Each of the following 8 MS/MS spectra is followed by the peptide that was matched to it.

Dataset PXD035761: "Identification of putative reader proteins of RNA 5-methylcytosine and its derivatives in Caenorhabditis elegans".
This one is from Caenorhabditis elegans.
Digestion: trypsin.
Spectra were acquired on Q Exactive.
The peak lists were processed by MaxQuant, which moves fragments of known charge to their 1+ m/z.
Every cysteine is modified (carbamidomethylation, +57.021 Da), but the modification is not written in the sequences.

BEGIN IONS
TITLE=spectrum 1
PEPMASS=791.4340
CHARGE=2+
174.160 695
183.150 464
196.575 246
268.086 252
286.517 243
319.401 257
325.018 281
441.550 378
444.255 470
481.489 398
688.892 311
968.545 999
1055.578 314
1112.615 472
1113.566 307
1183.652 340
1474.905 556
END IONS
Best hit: STPIAGSPQVSLPTAR [0.90]
Chemical formula: C68H116N20O23; Monoisotopic mass: 1580.8522 Da; Stretches of unproven order: S1-I4, P8-L12, P13-R16
Interpreted peaks:
y9	968.545
y11	1112.615
y4	444.255
y12	1183.652
y10	1055.578

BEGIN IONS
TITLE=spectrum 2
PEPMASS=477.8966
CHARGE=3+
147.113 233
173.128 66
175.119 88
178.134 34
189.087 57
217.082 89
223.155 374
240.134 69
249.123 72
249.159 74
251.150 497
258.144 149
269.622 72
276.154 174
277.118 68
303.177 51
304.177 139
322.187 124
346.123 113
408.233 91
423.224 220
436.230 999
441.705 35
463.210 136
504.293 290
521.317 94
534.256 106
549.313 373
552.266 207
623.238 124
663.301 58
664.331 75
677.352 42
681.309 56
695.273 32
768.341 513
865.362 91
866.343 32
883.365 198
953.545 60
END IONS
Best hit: HIANIDSEEFEK [0.99]
Chemical formula: C62H94N16O23; Monoisotopic mass: 1430.6678 Da; Stretches of unproven order: H1-I2
Interpreted peaks:
b4	436.230
y6	768.341
b2	251.150
a2	223.155
b5	549.313
y1	147.113
y3	423.224
y4	552.266
y7	883.365
y2	276.154
y2-H2O	258.144
b3-H2O	304.177
b3	322.187
internal SEE	346.123
y4-H2O	534.256
a5	521.317
y7-H2O	865.362
a4	408.233
internal SE	217.082
internal EF-CO	249.123
internal EF	277.118
y5-H2O	663.301
internal SE-CO	189.087
y5	681.309
y7-NH3	866.343

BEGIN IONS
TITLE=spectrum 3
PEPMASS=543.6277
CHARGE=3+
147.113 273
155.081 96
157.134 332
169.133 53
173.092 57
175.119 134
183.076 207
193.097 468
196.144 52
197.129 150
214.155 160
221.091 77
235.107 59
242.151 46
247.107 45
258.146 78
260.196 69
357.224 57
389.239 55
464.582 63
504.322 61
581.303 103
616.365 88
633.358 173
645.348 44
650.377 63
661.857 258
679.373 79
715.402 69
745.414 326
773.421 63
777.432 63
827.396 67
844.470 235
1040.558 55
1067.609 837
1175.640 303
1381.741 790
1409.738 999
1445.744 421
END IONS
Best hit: EAELRPVNSEMLIK [0.90]
Chemical formula: C70H121N19O23S; Monoisotopic mass: 1627.8603 Da; Stretches of unproven order: E1-E3, L4-S9, M11-L12
Interpreted peaks:
y1	147.113
b2-H2O	183.076
y5	633.358
b5-H2O	581.303
y2	260.196
b7-H2O	777.432
y11²⁺	650.377
y4	504.322
a2	173.092

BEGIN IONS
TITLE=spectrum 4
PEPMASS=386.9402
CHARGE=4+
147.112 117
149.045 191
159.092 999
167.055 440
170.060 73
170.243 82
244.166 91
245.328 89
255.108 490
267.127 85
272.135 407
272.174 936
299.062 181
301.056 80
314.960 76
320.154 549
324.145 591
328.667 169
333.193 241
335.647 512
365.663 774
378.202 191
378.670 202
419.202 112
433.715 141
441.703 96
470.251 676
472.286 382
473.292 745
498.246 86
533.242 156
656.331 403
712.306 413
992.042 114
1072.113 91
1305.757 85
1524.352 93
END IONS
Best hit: DRFNQEVWHWK [0.99]
Chemical formula: C72H97N21O18; Monoisotopic mass: 1543.7320 Da; Stretches of unproven order: D1-R2, Q5-E6
Interpreted peaks:
W immonium	159.092
y3	470.251
internal WH	324.145
y4-NH3²⁺	320.154
b2-NH3	255.108
b2	272.135
y4	656.331
y2	333.193
y5²⁺	378.202
y4²⁺	328.667
b4	533.242
y6-H2O²⁺	433.715
y1	147.112
b3	419.202
y7-NH3²⁺	498.246
b4²⁺	267.127

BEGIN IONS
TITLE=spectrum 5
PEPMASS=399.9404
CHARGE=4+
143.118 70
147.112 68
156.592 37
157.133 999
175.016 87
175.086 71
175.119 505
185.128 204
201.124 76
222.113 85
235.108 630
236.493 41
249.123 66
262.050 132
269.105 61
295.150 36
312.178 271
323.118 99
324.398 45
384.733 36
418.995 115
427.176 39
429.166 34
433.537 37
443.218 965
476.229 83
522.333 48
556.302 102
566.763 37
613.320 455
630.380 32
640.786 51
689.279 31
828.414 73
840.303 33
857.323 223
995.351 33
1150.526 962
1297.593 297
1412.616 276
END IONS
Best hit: LVDDLNWEDQGHR [0.90]
Chemical formula: C68H101N21O24; Monoisotopic mass: 1595.7328 Da; Stretches of unproven order: L1-D4, N6-G11
Interpreted peaks:
b4	443.218
y1	175.119
y2	312.178
b5	556.302
y2²⁺	156.592
y2-NH3	295.150

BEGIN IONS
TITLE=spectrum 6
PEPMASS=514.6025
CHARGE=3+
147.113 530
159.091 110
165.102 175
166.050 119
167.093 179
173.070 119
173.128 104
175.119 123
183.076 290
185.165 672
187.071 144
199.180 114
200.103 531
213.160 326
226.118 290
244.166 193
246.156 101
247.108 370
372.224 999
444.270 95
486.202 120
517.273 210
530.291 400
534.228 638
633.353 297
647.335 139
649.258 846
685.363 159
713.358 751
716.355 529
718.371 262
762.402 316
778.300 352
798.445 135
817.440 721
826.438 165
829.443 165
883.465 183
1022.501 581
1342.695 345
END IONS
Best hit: AQIRDELGESAPQK [0.99]
Chemical formula: C64H108N20O24; Monoisotopic mass: 1540.7845 Da; Stretches of unproven order: A1-Q2, I3-E6, S10-A11, P12-Q13
Interpreted peaks:
y3	372.224
b6	713.358
b2	200.103
y1	147.113
y7	716.355
y5	530.291
y12	1342.695
b2-NH3	183.076
b8	883.465
b7	826.438
y8	829.443
a6	685.363
a7	798.445

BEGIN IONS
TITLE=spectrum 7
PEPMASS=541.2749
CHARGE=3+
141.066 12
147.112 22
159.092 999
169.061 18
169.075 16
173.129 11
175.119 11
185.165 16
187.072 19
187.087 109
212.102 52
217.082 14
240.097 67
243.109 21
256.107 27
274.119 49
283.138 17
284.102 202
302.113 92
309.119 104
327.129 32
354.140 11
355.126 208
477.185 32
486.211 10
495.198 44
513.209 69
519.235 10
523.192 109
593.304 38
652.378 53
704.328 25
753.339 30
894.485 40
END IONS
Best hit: EGGQWAVGANPLTGHK [0.90]
Chemical formula: C71H108N22O22; Monoisotopic mass: 1620.8009 Da; Stretches of unproven order: E1-G2, G3-V7, G8-N10, P11-H15
Interpreted peaks:
W immonium	159.092
b4-NH3	355.126
y6	652.378
internal NP	212.102
y9	894.485
y1	147.112
internal GGQ	243.109
b2	187.072
b2-H2O	169.061
internal ANP	283.138
b4-H2O	354.140

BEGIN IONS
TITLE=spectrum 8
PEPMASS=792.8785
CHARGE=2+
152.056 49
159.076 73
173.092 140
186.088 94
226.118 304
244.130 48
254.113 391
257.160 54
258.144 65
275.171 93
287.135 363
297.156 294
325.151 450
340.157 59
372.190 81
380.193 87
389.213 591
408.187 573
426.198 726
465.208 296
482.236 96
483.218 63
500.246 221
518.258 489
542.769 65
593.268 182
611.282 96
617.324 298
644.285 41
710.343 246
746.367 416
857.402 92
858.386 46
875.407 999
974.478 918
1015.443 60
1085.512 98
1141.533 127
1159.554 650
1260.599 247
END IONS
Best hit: [Gln->pyro-Glu]-QAAATGQVEEVENQK [0.99]
Chemical formula: C65H105N19O27; Monoisotopic mass: 1583.7427 Da; Stretches of unproven order: Q1-A3, Q14-K15
Interpreted peaks:
y7	875.407
y8	974.478
b5	426.198
y10	1159.554
y3	389.213
b5-H2O	408.187
y4	518.258
b4	325.151
y6	746.367
b3	254.113
internal TGQ	287.135
a3	226.118
y5	617.324
b6-H2O	465.208
a4	297.156
y11	1260.599
b8	710.343
y4-H2O	500.246
b7-H2O	593.268
internal AT	173.092
y9-NH3	1085.512
b7	611.282
internal GQ	186.088
y2	275.171
y7-H2O	857.402
y3-NH3	372.190
internal TG	159.076
y2-NH3	258.144
y9-H2O²⁺	542.769
b6	483.218
y2-H2O	257.160
internal AAT	244.130
y7-NH3	858.386